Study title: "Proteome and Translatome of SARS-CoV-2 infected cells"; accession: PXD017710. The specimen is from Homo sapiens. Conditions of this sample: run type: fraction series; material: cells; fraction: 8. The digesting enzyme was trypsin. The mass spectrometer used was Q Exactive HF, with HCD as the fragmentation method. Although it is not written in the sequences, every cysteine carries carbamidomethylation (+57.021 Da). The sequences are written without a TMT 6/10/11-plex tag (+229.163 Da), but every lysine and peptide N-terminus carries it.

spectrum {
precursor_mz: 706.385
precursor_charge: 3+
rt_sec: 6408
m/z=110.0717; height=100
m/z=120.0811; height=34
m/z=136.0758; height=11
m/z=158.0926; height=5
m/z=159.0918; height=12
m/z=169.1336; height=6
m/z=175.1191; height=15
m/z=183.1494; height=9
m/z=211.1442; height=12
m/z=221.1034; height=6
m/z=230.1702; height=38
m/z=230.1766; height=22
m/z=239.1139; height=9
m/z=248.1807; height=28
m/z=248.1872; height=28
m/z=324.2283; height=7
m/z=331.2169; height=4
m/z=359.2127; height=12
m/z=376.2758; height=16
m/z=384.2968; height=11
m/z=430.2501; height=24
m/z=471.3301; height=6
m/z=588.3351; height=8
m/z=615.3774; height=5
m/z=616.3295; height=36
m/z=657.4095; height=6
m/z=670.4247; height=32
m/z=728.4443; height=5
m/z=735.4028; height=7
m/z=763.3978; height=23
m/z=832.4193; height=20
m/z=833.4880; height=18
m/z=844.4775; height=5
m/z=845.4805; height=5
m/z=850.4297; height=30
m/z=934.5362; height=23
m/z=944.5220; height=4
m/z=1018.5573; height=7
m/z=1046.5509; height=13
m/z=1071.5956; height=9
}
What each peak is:
175.1191	y1+ +R
670.4247	y6+
833.4880	y7+ +Y
934.5362	y8+ +T
1071.5956	y9+ +H
359.2127	b1+ +E
430.2501	b2+ +A
616.3295	b3+ +W
763.3978	b4+ +F
850.4297	b5+ +S
1046.5509	b7+ +PV
158.0926	y1-NH3+
832.4193	b5-H2O+
331.2169	a1+
588.3351	a3+
735.4028	a4+
1018.5573	a7+
183.1494	internal-PL-CO
211.1442	internal-PL
221.1034	internal-HT-H2O
239.1139	internal-HT
324.2283	internal-PLL
110.0717	imm H
120.0811	imm F
136.0758	imm Y
159.0918	imm W
230.1702	intact tag
Assignment: EAWFSPVHTYPLLATR 0.99
Modifications: only the fixed ones
Matched intensity: 78%
Backbone bonds with an ion: 10 of 15
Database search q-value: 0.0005
Organism: Homo sapiens
Neutral mass: 2116.133 Da
Residues the ladder does not order: P6-V7, P11-T15